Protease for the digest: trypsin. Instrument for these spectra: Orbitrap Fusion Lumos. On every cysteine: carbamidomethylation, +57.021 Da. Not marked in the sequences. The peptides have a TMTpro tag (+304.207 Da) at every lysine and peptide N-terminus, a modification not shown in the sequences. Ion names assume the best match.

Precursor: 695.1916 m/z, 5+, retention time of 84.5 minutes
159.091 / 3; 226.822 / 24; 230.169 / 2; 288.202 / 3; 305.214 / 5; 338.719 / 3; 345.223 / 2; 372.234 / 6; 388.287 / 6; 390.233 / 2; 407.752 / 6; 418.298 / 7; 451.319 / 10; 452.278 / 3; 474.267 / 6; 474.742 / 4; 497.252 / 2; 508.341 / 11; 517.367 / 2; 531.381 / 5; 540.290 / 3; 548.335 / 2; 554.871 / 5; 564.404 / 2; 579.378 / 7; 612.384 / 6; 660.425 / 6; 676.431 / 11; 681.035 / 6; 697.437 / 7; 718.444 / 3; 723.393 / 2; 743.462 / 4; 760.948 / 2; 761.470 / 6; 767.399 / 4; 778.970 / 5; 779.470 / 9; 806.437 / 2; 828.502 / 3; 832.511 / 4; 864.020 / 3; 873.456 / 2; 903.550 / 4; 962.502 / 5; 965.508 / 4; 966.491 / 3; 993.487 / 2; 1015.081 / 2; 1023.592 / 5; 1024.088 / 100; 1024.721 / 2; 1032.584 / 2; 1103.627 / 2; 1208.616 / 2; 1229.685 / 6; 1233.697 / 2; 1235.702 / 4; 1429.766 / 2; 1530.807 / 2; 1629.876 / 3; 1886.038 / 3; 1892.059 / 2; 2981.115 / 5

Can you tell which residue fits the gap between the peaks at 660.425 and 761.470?
Here the gap is 101.045, a match for threonine (T) with its residue mass of 101.048.

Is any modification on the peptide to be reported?
No, nothing to report.

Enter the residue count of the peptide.
Its length is 24 residues.

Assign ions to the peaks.
y1 +K 451.319
y2 +G 508.341
y3 +A 579.378
y4 +P 676.431
y4 2+ 338.719
y5 2+ +K 554.871
y6 2+ +D 612.384
y8 2+ +GL 697.437
y9 2+ +Y 778.970
y10 2+ +V 828.502
y11 2+ +A 864.020
b1 +I 418.298
b2 +I 531.381
b3 +E 660.425
b4 +T 761.470
b5 +A 832.511
b6 +A 903.550
b7 +E 1032.584
b4-H2O 743.462
int. GLDK 718.444
imm W 159.091
cleaved tag 305.214
y9 2+ M+1 779.470

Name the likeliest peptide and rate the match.
1. IIETAAEGENINWAVYGLDKPAGK	high

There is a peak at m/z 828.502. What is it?
That peak, m/z 828.502, is y10 2+: the last 10 residues (VYGLDKPAGK), charge 2+.